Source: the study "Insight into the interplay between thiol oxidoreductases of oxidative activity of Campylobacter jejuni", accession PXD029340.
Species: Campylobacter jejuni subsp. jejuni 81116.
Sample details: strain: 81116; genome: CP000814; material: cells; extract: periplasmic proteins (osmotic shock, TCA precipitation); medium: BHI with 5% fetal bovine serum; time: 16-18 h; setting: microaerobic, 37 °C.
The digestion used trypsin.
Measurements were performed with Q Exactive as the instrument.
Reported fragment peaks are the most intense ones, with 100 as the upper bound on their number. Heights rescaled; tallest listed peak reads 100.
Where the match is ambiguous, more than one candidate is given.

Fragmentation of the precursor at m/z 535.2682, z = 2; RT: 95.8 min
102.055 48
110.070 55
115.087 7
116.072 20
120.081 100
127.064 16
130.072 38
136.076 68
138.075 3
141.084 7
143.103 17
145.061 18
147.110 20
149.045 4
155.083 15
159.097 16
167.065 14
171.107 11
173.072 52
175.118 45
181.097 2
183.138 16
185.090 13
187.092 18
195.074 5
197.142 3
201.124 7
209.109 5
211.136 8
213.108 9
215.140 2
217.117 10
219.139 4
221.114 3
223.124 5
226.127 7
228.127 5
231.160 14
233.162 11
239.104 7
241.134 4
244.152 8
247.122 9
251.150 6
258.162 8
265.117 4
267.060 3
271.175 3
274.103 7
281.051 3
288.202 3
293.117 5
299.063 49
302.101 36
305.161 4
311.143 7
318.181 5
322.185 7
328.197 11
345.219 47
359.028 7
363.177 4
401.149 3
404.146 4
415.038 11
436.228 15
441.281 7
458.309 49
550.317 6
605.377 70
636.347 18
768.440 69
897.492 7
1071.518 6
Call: DGEYFIGIR 99%
Mods: none | Molecular formula: C49H72N12O15 | Precursor mass error: -2.0 ppm | Intensity explained: 48% | Bond coverage: 7 of 8 | Order not fixed by the main ion series: D1-G2
Interpreted peaks: 175.12 y1 | 288.20 y2 | 345.22 y3 | 458.31 y4 | 605.38 y5 | 768.44 y6 | 897.49 y7 | 302.10 b3 | 271.18 y2-NH3 | 328.20 y3-NH3 | 441.28 y4-NH3 | 145.06 a2 | 274.10 a3 | 318.18 int FIG | 102.06 imm(E) | 120.08 imm(F) | 136.08 imm(Y)